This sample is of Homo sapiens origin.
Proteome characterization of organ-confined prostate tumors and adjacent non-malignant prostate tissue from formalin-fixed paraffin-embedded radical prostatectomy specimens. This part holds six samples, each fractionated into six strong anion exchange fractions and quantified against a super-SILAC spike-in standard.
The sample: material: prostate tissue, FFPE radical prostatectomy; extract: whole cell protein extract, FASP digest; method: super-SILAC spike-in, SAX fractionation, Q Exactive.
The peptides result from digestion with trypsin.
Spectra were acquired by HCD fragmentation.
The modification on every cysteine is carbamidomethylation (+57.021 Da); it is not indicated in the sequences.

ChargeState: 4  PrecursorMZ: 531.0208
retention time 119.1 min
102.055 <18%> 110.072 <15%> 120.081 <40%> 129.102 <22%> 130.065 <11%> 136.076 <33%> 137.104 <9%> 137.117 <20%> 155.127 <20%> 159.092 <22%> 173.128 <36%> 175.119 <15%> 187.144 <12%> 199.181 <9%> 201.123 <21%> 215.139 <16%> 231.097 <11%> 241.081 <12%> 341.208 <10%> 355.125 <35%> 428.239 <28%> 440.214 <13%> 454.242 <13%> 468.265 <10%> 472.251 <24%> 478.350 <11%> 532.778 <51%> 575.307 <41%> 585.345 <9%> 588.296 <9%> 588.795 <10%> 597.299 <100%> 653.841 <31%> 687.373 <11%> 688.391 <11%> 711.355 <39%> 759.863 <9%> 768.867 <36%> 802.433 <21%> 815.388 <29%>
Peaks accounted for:
y1 +R 175.119
y8 2+ 532.778
y9 2+ +E 597.299
y10 2+ +L 653.841
y11 2+ +D 711.355
y12 2+ +D 768.867
b5 472.251
b8 +LDD 815.388
y9-H2O 2+ 588.296
y12-H2O 2+ 759.863
b2-H2O 2+ 120.081
b5-H2O 454.242
int. TL-CO 187.144
int. TL 215.139
immonium E 102.055
immonium Y 136.076
y9-H2O 2+ isotope 588.795
Top hit: KQGGTLDDLEEQARELYR
Assignment confidence: 0.90
Mods: none; Species: Homo sapiens; Residues the ladder does not order: K1-T5, E11-Y17